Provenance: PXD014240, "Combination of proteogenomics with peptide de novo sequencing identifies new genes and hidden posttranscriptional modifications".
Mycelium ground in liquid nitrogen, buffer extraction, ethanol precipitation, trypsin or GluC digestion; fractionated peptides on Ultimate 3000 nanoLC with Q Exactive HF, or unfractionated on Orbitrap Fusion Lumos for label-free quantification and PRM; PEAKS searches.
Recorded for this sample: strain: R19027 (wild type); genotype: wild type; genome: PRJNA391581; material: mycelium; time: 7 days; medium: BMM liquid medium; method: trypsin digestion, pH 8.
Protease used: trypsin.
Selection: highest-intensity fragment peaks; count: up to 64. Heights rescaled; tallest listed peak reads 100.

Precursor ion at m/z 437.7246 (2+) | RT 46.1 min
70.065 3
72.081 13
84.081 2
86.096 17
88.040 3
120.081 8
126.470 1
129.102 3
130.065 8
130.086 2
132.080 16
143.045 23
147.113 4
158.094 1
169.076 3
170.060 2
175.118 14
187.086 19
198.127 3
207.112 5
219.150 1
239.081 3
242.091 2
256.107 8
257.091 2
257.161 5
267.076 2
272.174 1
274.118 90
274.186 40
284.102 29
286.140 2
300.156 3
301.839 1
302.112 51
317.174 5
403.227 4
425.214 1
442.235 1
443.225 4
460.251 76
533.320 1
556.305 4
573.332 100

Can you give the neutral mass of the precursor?
It comes to 873.435 Da, via (m/z − 1.00728) × 2.

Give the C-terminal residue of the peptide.
R = arginine.

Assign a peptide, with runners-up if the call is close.
DWLGEVR (0.99)

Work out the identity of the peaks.
| m/z | ion |
|---|---|
| 72.081 | V immonium |
| 86.096 | L/I immonium |
| 88.040 | a1 |
| 158.094 | y1-NH3 |
| 175.118 | y1 |
| 257.161 | y2-NH3 |
| 274.118 | a2 |
| 274.186 | y2 |
| 284.102 | b2-H2O |
| 286.140 | internal-GEV |
| 300.156 | internal-LGE |
| 302.112 | b2 |
| 403.227 | y3 |
| 442.235 | y4-H2O |
| 443.225 | y4-NH3 |
| 460.251 | y4 |
| 556.305 | y5-NH3 |
| 573.332 | y5 |